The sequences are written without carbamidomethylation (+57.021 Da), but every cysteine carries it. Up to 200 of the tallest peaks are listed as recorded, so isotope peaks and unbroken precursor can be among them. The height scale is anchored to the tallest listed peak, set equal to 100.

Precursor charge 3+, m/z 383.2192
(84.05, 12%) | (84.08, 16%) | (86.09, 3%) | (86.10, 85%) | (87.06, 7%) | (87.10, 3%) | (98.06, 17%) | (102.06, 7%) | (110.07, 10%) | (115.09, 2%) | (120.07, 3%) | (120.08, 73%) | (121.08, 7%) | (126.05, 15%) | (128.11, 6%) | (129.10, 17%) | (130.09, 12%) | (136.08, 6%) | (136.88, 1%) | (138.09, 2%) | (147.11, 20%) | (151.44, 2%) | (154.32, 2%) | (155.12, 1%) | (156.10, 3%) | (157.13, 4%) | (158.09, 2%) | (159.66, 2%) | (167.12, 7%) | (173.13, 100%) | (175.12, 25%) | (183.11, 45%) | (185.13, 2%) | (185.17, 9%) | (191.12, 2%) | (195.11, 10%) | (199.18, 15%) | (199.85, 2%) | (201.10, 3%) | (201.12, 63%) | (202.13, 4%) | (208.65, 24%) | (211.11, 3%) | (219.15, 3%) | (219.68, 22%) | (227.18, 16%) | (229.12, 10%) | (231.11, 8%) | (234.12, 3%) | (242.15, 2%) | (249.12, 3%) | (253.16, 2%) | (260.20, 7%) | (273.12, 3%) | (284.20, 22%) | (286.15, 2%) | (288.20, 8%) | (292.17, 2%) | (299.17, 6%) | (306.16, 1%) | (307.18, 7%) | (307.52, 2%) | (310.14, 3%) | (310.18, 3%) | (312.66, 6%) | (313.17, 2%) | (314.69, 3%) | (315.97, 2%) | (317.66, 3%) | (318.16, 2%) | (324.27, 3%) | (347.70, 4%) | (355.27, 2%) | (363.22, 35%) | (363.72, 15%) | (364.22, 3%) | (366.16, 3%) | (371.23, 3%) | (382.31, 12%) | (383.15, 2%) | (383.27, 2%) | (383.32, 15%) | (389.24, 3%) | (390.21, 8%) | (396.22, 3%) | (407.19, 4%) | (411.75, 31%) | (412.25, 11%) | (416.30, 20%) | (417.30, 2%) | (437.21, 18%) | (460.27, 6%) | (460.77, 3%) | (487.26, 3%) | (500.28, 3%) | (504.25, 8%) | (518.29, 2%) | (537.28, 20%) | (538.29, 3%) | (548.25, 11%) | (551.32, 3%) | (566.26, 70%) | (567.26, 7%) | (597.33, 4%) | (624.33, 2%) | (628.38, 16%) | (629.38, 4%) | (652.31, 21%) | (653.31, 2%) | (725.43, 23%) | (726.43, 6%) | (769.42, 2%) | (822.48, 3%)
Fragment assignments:
147.11	y1
416.30	y3
208.65	y3 2+
628.38	y5
314.69	y5 2+
725.43	y6
363.22	y6 2+
822.48	y7
411.75	y7 2+
460.27	y8 2+
307.18	y8 3+
229.12	b2
129.10	y1-H2O
130.09	y1-NH3
211.11	b2-H2O
102.06	a1
201.12	a2
292.17	internal PPP
310.14	internal PPD
407.19	internal PPPD
84.05	E-H2O immonium
84.08	K-NH3 immonium
86.10	L/I immonium
87.10	L/I immonium isotope
202.13	a2 isotope
307.52	y8 3+ isotope
363.72	y6 2+ isotope
364.22	y6 2+ 2nd isotope
412.25	y7 2+ isotope
417.30	y3 isotope
460.77	y8 2+ isotope
629.38	y5 isotope
726.43	y6 isotope
Putative peptide: EVPPPPDLRK
Confidence: almost certain, 98%
Modified residues: none | Molecular formula: C52H86N14O15 | Precursor mass error: -3.4 ppm | Share of listed intensity explained: 39% | Backbone bonds with an ion: 6 of 9 | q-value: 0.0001 | From protein: Stretchin-Mlck, isoform R (Strn-Mlck, A1ZA73) | Protein positions: 1498-1507 | Organism: Drosophila melanogaster | Precursor neutral mass: 1146.636 Da

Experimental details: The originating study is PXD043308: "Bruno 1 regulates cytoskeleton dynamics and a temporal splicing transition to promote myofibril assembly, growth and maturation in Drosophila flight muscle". The analysed material came from Drosophila melanogaster. Experimental condition: material: flight muscle. The proteins were cleaved with trypsin. Run on Q Exactive HF, fragmented with HCD.